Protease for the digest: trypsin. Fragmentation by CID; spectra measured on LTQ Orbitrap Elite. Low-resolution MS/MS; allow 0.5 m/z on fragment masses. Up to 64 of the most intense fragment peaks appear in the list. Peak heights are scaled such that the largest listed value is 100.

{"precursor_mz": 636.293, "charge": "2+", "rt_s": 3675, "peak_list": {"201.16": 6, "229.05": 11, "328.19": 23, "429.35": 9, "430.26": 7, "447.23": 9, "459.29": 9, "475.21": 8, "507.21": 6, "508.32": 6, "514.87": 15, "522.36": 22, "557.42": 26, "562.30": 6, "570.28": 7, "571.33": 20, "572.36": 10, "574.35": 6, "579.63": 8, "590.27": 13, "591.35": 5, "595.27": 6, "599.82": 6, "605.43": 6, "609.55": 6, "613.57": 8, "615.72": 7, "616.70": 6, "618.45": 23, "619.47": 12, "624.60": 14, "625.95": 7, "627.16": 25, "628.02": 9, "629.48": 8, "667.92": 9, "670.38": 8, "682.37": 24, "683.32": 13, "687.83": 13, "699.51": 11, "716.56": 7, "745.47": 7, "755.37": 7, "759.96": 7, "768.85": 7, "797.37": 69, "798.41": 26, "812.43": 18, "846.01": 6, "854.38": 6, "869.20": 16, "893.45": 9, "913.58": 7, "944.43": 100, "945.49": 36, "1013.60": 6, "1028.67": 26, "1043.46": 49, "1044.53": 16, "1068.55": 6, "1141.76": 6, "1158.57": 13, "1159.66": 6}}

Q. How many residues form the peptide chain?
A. Length: 11 residues.

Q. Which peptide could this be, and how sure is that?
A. IDVFDSDEFGK, 0.99

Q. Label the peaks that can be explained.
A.
  944.43 y8
  797.37 y7
  1043.46 y9
  945.49 y8 13C
  798.41 y7 13C
  627.16 prec-18^2
  682.37 y6
  328.19 b3
  522.36 y9^2
  1044.53 y9 13C
  1158.57 y10
  590.27 b5
  683.32 y6 13C
  229.05 b2
  893.45 a8
  447.23 a4
  475.21 b4
  595.27 y5
  1159.66 y10 13C
  201.16 a2
  1068.55 b9
  562.30 a5
  591.35 b5 13C

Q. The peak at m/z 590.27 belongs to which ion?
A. For m/z 590.27, the assignment is b5: the first 5 residues (IDVFD), charge 1+.

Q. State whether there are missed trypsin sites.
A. It has none.